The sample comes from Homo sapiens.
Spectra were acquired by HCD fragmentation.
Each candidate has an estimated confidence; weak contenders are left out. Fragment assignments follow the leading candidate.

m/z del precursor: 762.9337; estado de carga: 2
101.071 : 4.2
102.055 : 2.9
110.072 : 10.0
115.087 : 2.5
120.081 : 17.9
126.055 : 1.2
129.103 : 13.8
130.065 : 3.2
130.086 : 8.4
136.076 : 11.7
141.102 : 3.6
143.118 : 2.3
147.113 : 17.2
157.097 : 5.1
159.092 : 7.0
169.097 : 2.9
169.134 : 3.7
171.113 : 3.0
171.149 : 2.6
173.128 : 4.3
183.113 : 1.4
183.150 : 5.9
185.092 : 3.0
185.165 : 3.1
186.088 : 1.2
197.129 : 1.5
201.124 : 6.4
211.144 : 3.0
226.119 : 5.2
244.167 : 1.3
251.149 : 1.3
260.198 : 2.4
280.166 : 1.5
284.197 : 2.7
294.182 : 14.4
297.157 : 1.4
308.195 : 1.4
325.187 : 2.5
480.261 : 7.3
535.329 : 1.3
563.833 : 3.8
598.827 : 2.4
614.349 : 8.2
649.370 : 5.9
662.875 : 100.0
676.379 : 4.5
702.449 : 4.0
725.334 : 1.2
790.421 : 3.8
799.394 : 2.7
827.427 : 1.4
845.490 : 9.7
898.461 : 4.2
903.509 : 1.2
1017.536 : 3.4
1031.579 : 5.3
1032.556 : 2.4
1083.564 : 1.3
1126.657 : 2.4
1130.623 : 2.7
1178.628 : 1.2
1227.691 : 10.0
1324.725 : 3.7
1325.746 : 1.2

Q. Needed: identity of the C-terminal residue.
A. K = lysine.

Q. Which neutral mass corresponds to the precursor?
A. Subtract 1.00728 from the m/z and multiply the result by 2: 1523.853 Da.

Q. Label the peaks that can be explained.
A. 147.11 (y1); 294.18 (y2); 480.26 (y3); 676.38 (y5); 790.42 (y6); 903.51 (y7); 1227.69 (y10); 614.35 (y10^2); 662.88 (y11^2); 201.12 (b2); 129.10 (y1-18); 130.09 (y1-17); 183.11 (b2-18); 280.17 (b3-18); 173.13 (a2); 157.10 (internal SP-28); 169.13 (internal PV-28); 183.15 (internal PL-28); 185.09 (internal SP); 197.13 (internal PV); 211.14 (internal PL); 308.20 (internal PPL); 325.19 (internal PLN); 649.37 (internal PPLNLN); 120.08 (F immonium); 159.09 (W immonium)

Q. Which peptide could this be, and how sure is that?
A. ISPPLNLNPVWFK
Match probability: 0.99

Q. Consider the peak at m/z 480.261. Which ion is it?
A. m/z 480.261 = y3; the last 3 residues (WFK), charge 1+.

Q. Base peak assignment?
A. The peak at m/z 662.875 comes from y11^2, that is, the last 11 residues (PPLNLNPVWFK), charge 2+.

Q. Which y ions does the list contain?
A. y1, y2, y3, y5, y6, y7, y10 and y11.